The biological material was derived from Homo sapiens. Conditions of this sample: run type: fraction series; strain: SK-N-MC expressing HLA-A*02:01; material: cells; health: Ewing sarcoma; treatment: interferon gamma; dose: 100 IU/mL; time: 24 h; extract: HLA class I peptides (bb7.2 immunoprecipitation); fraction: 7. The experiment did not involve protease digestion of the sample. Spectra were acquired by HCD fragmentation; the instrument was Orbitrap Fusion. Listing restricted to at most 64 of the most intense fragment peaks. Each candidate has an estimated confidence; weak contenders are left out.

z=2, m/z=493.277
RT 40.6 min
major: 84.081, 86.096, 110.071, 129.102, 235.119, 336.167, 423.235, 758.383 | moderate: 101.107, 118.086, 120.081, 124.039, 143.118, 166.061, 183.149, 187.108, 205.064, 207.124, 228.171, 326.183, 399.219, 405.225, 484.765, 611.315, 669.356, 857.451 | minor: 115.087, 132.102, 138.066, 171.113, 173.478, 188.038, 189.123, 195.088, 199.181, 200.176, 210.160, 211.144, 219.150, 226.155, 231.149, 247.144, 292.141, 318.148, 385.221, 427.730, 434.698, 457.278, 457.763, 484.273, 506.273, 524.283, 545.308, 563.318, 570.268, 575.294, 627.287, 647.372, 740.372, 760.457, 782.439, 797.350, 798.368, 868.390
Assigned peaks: 84.08 K-NH3 immonium; 758.38 y(7); 110.07 H immonium; 336.17 TPH internal; 86.10 L/I immonium; 423.24 y(4); 857.45 y(8); 326.18 y(3); 405.23 y(4)-H2O; 120.08 F immonium; 484.77 prec-NH3^2; 399.22 b(7)^2; 611.32 y(6); 101.11 a(1); 228.17 b(2); 563.32 b(5); 189.12 y(2); 211.14 b(2)-NH3; 427.73 b(8)^2; 524.28 y(5); 484.27 prec-H2O^2; 210.16 b(2)-H2O; 292.14 PHG internal; 545.31 b(5)-H2O; 132.10 y(1); 740.37 y(7)-H2O; 171.11 y(2)-H2O; 200.18 a(2); 506.27 y(5)-H2O
Possible peptides:
1. KVFSTPHGL (confidence 99%)
Formula: C46H72N12O12
Calculated monoisotopic mass: 984.5393 Da
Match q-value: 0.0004
Residues whose order the peaks leave open: none
Likely co-fragmented peptide: GM(ox)LPDPKNV, 2+, precursor 493.75. Ions: 118.09 y(1); 205.06 b(2); 318.15 b(3); 457.28 y(4); 669.36 y(6); 782.44 y(7)